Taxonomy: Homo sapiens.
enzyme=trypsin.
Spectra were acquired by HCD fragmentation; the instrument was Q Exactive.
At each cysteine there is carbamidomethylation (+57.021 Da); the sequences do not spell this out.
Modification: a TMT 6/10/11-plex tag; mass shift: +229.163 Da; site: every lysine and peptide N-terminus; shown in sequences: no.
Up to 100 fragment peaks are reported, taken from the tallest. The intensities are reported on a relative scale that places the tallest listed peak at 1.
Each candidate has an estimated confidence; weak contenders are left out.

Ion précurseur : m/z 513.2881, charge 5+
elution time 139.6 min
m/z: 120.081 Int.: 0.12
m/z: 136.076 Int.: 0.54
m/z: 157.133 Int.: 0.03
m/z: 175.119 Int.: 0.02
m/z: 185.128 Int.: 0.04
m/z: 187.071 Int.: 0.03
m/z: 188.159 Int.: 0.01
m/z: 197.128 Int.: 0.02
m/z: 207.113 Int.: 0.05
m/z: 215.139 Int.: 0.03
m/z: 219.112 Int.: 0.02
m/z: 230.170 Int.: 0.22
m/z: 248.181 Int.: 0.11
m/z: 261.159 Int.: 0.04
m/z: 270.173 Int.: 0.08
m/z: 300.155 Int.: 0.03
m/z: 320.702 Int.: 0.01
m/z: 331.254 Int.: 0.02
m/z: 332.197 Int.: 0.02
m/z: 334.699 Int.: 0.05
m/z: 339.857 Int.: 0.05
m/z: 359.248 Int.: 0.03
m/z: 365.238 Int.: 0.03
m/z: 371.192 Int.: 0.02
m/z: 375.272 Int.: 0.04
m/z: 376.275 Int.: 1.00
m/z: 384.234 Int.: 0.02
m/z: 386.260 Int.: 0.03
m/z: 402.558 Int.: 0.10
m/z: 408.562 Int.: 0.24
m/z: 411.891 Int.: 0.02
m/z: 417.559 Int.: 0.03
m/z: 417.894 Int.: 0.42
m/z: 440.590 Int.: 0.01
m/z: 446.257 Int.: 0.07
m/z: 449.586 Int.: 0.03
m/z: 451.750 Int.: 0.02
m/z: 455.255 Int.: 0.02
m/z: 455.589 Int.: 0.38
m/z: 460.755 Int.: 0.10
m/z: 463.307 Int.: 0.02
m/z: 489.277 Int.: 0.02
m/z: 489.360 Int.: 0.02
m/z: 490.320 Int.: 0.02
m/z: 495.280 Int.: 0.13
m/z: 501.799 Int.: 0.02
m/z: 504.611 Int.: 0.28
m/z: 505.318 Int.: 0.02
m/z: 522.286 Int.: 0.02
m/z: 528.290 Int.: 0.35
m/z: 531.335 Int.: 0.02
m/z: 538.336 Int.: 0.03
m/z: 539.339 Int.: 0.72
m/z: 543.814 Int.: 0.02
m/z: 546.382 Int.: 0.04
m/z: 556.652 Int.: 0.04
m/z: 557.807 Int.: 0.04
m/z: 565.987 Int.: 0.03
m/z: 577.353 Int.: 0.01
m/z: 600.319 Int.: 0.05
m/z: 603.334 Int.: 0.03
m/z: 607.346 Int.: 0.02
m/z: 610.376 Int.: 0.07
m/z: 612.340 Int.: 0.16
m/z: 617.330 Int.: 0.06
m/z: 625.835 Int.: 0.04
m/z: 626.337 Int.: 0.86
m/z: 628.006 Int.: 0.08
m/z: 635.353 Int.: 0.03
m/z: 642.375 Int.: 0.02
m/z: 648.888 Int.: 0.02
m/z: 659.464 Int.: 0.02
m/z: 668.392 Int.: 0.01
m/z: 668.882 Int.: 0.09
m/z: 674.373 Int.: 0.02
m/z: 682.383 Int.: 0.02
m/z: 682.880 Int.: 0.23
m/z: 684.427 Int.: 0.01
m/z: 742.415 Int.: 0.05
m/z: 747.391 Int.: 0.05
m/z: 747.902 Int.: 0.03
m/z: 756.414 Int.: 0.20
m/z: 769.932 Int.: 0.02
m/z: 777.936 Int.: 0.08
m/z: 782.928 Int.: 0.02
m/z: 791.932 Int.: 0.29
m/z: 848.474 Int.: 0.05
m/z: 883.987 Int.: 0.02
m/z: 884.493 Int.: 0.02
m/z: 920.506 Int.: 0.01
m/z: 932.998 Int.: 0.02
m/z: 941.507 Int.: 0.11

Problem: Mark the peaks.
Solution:
- 376.275: y1 +K
- 539.339: y2 +Y
- 270.173: y2²⁺
- 610.376: y3 +A
- 635.353: b3 +ELY
- 920.506: b5 +ER
- 460.755: b5²⁺
- 557.807: b7²⁺ +PP
- 626.337: b8²⁺ +H
- 417.894: b8³⁺
- 682.880: b9²⁺ +L
- 455.589: b9³⁺
- 756.414: b10²⁺ +F
- 504.611: b10³⁺
- 791.932: b11²⁺ +A
- 528.290: b11³⁺
- 848.474: b12²⁺ +I
- 565.987: b12³⁺
- 883.987: b13²⁺ +A
- 941.507: b14²⁺ +D
- 628.006: b14³⁺
- 359.248: y1-NH3
- 451.750: b5-H2O²⁺
- 617.330: b8-H2O²⁺
- 747.902: b10-NH3²⁺
- 782.928: b11-H2O²⁺
- 932.998: b14-NH3²⁺
- 157.133: int. AI-CO
- 185.128: int. AI
- 187.071: int. AD
- 219.112: int. FA
- 261.159: int. LF
- 300.155: int. IAD
- 332.197: int. LFA
- 371.192: int. AIAD
- 120.081: Imm-F
- 136.076: Imm-Y
- 230.170: tag ion
- 884.493: b13²⁺ 13C

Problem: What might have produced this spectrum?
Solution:
- ELYERPPHLFAIADAAYK [secure, 99%]

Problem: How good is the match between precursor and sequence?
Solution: By calculation the m/z is 513.2882, which means an error of -0.3 ppm.

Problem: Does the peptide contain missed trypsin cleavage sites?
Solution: The peptide contains none.

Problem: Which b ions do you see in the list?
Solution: b3, b5, b7, b8, b9, b10, b11, b12, b13 and b14.

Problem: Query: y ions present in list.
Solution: y1, y2 and y3.